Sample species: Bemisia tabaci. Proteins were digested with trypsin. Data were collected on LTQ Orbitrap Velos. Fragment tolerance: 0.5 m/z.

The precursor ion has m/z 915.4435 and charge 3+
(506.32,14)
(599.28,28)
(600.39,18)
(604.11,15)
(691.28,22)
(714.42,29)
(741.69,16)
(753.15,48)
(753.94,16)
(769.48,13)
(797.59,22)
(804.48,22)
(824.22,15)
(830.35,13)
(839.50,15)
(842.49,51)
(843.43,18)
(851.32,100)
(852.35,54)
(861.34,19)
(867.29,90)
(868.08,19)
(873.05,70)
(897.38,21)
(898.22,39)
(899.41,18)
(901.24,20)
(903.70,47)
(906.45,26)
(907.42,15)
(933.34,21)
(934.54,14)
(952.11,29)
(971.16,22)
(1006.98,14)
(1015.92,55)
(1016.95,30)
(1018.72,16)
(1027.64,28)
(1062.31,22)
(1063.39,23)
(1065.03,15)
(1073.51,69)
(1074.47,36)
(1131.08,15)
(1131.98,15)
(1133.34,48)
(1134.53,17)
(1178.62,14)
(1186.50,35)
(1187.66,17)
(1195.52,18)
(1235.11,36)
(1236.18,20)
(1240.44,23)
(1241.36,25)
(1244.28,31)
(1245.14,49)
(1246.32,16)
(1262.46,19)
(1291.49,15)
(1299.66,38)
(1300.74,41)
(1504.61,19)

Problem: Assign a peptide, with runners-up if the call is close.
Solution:
  KQVQDDKPEGDGGKEAEELSSQLEK: firm, 99%

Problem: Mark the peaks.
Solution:
599.28 b5
691.28 y6
714.42 b6
753.15 y14^2+
804.48 y7
842.49 b7
843.43 b7 isotope
873.05 y24^3+
897.38 b17-18^2+
903.70 y17^2+
906.45 b17^2+
933.34 y8
934.54 y8 isotope
952.11 y18^2+
971.16 b18^2+
1015.92 y19^2+
1018.72 b19-18^2+
1027.64 b19^2+
1073.51 y20^2+
1131.08 y21^2+
1133.34 y10
1134.53 y10 isotope
1178.62 b22^2+
1195.52 y22^2+
1235.11 b23^2+
1240.44 b11
1262.46 y11
1299.66 b24^2+
1504.61 y14

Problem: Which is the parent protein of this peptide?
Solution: Uncharacterized protein (BEMITA_LOCUS731, A0A9P0EYE6), residues 41 to 65.

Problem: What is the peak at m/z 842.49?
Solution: m/z: 842.49 | Ion: b7 | Description: the first 7 residues (KQVQDDK), charge 1+

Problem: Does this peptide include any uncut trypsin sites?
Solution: The number of missed sites is 2: after K1 and K14.